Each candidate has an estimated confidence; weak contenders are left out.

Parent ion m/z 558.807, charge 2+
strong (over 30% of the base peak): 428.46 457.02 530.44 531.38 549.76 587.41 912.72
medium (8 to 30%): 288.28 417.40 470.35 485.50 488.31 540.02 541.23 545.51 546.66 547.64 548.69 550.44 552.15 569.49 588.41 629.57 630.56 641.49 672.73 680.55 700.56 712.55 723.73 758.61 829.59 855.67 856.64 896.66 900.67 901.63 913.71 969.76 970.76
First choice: FGGPEVLELR
Assignment confidence: very strong, 99%
Mods: none | Theoretical neutral mass: 1115.5975 Da | Observed mass: 1115.599 Da | Residues the ladder does not order: L9-R10
What each peak is:
288.28,y2
417.40,y3
530.44,y4
629.57,y5
758.61,y6
855.67,y7
428.46,y7++
912.72,y8
457.02,y8++
969.76,y9
485.50,y9++
488.31,b5
587.41,b6
700.56,b7
829.59,b8
470.35,b5-H2O
569.49,b6-H2O
549.76,precursor-H2O++
531.38,y4 isotope
588.41,b6 isotope
630.56,y5 isotope
856.64,y7 isotope
913.71,y8 isotope
970.76,y9 isotope

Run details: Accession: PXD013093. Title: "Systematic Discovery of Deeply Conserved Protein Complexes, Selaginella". Sample species: Selaginella moellendorffii. Conditions of this sample: run type: fraction series; material: green tissue; extract: native protein extract, size exclusion chromatography; fraction: SEC fraction 23. Proteolysis was carried out with trypsin. Measurements were performed with Orbitrap Fusion Lumos as the instrument. Fragment masses are of low resolution, good to about 0.5 m/z.